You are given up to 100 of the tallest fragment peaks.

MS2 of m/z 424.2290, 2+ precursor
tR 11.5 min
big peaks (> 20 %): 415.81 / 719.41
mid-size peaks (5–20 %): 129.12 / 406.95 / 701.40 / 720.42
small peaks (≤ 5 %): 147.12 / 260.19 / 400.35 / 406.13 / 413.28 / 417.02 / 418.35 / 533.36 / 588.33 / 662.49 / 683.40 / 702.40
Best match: KGEDGTIK
Probability: 0.99
Monoisotopic mass: 846.4447 Da | Backbone bonds with an ion: 4 of 7 | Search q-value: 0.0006
Interpreted peaks:
* 719.41 = y(7)
* 720.42 = y(7) 13C
* 129.12 = y(1)-H2O
* 400.35 = y(4)-H2O
* 413.28 = b(4)-NH3
* 662.49 = y(6)
* 147.12 = y(1)
* 683.40 = b(7)-H2O
* 588.33 = b(6)

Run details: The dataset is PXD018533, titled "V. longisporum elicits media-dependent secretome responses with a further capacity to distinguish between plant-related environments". Sample origin: Verticillium longisporum. Recorded for this sample: strain: Vl43; material: culture supernatant (exoproteome); medium: simulated xylem medium; time: 4 days in test medium after 4 days pre-culture. Proteolysis: trypsin. These are CID spectra acquired on LTQ Orbitrap Velos. MS2 resolution: low (0.5 m/z tolerance).